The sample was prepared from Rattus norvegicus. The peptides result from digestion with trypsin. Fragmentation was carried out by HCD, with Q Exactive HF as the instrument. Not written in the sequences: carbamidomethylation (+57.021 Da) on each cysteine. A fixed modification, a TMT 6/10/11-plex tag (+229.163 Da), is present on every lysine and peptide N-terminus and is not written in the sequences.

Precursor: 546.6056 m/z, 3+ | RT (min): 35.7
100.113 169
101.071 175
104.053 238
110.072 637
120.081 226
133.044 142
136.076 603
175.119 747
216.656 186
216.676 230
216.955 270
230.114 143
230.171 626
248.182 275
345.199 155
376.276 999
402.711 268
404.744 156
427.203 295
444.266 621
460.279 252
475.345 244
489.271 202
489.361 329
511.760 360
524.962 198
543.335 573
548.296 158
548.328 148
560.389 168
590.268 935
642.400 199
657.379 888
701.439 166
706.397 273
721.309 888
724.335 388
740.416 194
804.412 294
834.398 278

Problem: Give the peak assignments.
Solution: y(1) +R = 175.119, y(3) +HD = 427.203, y(4) +Y = 590.268, y(5) +M = 721.309, y(6) +L = 834.398, b(1) +D = 345.199, b(2) +V = 444.266, b(3) +V = 543.335, b(4) +N = 657.379, b(5) +M[Oxidation] = 804.412, b(5)-CH4SO = 740.416, imm(M) = 104.053, imm(H) = 110.072, imm(Y) = 136.076, intact tag = 230.171

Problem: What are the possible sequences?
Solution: {"DVVNM[Oxidation]LMYHDR": 0.99}

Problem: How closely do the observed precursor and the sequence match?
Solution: Theory gives m/z 546.6041; the error is then +2.8 ppm.

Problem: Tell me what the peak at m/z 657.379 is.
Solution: Peak m/z 657.379 -> b(4): the first 4 residues (DVVN), charge 1+.

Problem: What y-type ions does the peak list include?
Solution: y1, y3, y4, y5 and y6.

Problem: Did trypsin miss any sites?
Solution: It has none.